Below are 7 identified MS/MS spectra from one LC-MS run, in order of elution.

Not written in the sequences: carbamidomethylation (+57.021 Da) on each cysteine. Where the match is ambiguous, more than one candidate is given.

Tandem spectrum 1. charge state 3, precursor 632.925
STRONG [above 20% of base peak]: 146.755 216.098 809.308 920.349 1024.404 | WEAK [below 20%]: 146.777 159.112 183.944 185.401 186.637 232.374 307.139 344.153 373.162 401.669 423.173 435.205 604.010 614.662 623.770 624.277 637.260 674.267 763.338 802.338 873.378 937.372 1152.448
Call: SQQSNEAGASQGDSDQCK (prob. 99%)
Theoretical neutral mass: 1895.7552 Da
Annotation:
y7: 809.308
b2: 216.098
y9: 1024.404
y8-NH3: 920.349
b6: 674.267
b9: 873.378
y5: 637.260
b8: 802.338
y8: 937.372
b3: 344.153
y2: 307.139
y11: 1152.448
y3: 435.205

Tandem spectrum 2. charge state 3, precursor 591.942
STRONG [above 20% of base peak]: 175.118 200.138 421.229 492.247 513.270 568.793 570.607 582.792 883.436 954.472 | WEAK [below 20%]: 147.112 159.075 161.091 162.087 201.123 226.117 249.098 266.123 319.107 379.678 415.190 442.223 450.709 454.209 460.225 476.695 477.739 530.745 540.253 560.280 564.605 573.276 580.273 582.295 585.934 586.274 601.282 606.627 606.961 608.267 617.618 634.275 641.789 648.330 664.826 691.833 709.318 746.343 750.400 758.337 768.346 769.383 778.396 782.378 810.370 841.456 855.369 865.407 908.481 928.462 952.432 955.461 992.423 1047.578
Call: HQQLFQHSM[Oxidation]EPGYR (prob. 99%)
Theoretical neutral mass: 1772.8053 Da
Annotation:
y4: 492.247
p-CH4SO³⁺: 570.607
y1: 175.118
p-NH3³⁺: 586.274
y13-NH3²⁺: 810.370
y7: 855.369
b2: 266.123
y6: 768.346
b2-NH3: 249.098
p-H2O³⁺: 585.934
y12-NH3²⁺: 746.343
b10²⁺: 641.789
b7²⁺: 460.225
y8: 992.423
y10²⁺: 634.275

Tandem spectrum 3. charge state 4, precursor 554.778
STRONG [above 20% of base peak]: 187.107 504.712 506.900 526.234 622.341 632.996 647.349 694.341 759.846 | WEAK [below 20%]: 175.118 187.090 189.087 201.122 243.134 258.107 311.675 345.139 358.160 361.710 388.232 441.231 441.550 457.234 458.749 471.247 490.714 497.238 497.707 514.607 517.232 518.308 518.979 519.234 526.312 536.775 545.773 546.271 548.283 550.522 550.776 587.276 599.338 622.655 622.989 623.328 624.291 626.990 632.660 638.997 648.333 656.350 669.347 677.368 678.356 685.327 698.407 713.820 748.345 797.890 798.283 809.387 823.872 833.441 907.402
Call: KLEDIVPSSHNCDVPHVNR (prob. 90%)
Theoretical neutral mass: 2215.0804 Da
Annotation:
y13²⁺: 759.846
y13³⁺: 506.900
y5: 622.341
y5²⁺: 311.675
y1: 175.118
b5: 599.338
b13²⁺: 748.345
p-NH3⁴⁺: 550.522
b6: 698.407
LED internal: 358.160
p-NH3⁴⁺ 13C: 550.776
y14²⁺: 809.387
y10²⁺: 624.291
LEDI internal: 471.247
y3: 388.232

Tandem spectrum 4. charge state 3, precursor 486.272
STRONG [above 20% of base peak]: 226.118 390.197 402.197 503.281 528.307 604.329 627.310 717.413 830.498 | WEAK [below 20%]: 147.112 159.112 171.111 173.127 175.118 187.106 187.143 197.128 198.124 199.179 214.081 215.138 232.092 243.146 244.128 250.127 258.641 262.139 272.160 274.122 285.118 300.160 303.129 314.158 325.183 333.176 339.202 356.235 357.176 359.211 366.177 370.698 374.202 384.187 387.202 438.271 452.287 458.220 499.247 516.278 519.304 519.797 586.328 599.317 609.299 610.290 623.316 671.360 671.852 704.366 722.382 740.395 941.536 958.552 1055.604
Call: VSGSAPQLITIGADK (prob. 99%)
Theoretical neutral mass: 1455.7933 Da
Annotation:
y6: 604.329
y7: 717.413
y4: 390.197
y8: 830.498
b7: 627.310
b3-H2O: 226.118
y5: 503.281
b5: 402.197
y10²⁺: 528.307
b8: 740.395
y2: 262.139
IT-CO internal: 187.143
b2: 187.106
a2: 159.112
PQL internal: 339.202
b7-H2O: 609.299
b5-H2O: 384.187
IT internal: 215.138
y10: 1055.604
SGSA internal: 303.129
y3: 333.176
y1: 147.112
b8-H2O: 722.382
a5: 374.202
SGS-H2O internal: 214.081
IGAD internal: 357.176
TIG internal: 272.160
y10-NH3²⁺: 519.797
b6: 499.247
a7: 599.317
y9: 958.552
SGS internal: 232.092
b7-NH3: 610.290
y9-NH3: 941.536
IT-H2O internal: 197.128
b3: 244.128
y7²⁺: 359.211
PQLI internal: 452.287
y10-H2O²⁺: 519.304
IG internal: 171.111

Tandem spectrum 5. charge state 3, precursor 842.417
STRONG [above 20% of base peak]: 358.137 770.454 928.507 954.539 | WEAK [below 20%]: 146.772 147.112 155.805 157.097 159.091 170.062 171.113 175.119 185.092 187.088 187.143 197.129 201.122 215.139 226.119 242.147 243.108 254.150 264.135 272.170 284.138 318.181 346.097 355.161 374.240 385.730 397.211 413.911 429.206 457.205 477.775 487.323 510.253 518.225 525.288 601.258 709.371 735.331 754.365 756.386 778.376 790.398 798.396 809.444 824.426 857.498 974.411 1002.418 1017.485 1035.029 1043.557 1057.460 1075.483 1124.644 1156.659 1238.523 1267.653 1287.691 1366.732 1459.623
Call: NQDVPQEYTYYGIPSPWLQVK (prob. 99%)
Theoretical neutral mass: 2524.2274 Da
Annotation:
y8: 954.539
y6: 770.454
b3: 358.137
y10: 1124.644
y8²⁺: 477.775
b4: 457.205
PQE internal: 355.161
y6²⁺: 385.730
b2: 243.108
y4: 487.323
PS internal: 185.092
PW internal: 284.138
b10: 1238.523
PQ internal: 226.119
b9-H2O: 1057.460
y17²⁺: 1035.029
y11: 1287.691
y7: 857.498
PQEY internal: 518.225
PS-CO internal: 157.097
VP internal: 197.129
a4: 429.206
GI internal: 171.113
b9: 1075.483
imm. W: 159.091
b8: 974.411
LQ internal: 242.147
y1: 147.112
y3: 374.240

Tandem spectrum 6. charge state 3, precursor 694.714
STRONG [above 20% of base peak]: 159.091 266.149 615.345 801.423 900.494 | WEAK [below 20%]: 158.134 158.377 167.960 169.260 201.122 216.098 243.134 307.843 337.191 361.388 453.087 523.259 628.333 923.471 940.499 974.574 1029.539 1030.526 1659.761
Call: QALDLLSQALEVWPSANVK (prob. 90%)
Theoretical neutral mass: 2081.1157 Da
Annotation:
y6: 615.345
imm. W: 159.091
y7: 801.423
y8: 900.494
y9: 1029.539
b9: 940.499
SQ internal: 216.098
b9-NH3: 923.471
LE internal: 243.134
LS internal: 201.122

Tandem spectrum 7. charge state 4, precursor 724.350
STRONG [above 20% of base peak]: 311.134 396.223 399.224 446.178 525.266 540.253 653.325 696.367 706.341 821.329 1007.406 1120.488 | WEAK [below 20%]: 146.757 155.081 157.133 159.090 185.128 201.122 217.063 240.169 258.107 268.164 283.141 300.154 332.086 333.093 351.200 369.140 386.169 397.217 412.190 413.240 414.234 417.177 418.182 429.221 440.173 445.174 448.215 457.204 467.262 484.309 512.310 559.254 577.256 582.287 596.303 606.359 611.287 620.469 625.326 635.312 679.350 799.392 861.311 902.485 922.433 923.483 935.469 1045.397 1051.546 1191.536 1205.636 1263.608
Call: ALVDLPAGWQPGIQEGAALWDEEWDK (prob. 90%)
Theoretical neutral mass: 2893.3923 Da
Annotation:
y7: 1007.406
QPGI internal: 396.223
PGIQE internal: 525.266
y6: 821.329
PAGWQ internal: 540.253
y8: 1120.488
b4: 399.224
b2: 185.128
PGI internal: 268.164
imm. W: 159.090
y16²⁺: 922.433
b10: 1051.546
y3: 448.215
QPG internal: 283.141
y9: 1191.536
EGA internal: 258.107
b5: 512.310
PGIQEG internal: 582.287
QEGA internal: 386.169
y4-H2O: 559.254
a2: 157.133
a5: 484.309
b12: 1205.636
y4: 577.256
b9: 923.483

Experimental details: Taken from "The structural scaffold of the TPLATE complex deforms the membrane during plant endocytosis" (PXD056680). The sample was prepared from Arabidopsis thaliana. The study determines the structure and flexibility of the plant TPLATE endocytic complex by integrative structural approaches including crosslinking mass spectrometry. The peptides result from digestion with trypsin.